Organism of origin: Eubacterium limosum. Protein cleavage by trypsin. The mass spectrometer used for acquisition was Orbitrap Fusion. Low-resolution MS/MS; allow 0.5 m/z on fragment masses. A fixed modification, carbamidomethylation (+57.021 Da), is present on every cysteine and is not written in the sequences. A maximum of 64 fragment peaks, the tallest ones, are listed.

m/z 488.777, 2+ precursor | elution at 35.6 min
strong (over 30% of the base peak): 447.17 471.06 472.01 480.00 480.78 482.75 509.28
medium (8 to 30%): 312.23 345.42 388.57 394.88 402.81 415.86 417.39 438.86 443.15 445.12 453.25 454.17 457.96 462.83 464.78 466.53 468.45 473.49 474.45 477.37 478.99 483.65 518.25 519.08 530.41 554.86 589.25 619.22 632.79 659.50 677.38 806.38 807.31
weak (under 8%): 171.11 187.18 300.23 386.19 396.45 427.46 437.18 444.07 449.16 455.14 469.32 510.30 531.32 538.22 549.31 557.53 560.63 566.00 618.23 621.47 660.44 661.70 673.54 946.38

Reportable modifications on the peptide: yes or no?
None.

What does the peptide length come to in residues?
8 residues.

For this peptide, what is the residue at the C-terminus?
Arginine [R].

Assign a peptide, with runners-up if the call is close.
1. AVEFILER (prob. 99%)

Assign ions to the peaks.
[(530.41, "y4"), (677.38, "y5"), (806.38, "y6"), (453.25, "y7++"), (171.11, "b2"), (300.23, "b3"), (447.17, "b4"), (480.00, "precursor-H2O++"), (807.31, "y6 isotope")]

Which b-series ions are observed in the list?
b2, b3 and b4.

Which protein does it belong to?
V/A-type H+-transporting ATPase subunit G/H (B2M23_17640, A0AAC9QX55), residues 91 to 98; it is shared, with other genes numbering 1.

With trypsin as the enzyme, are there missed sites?
It has none.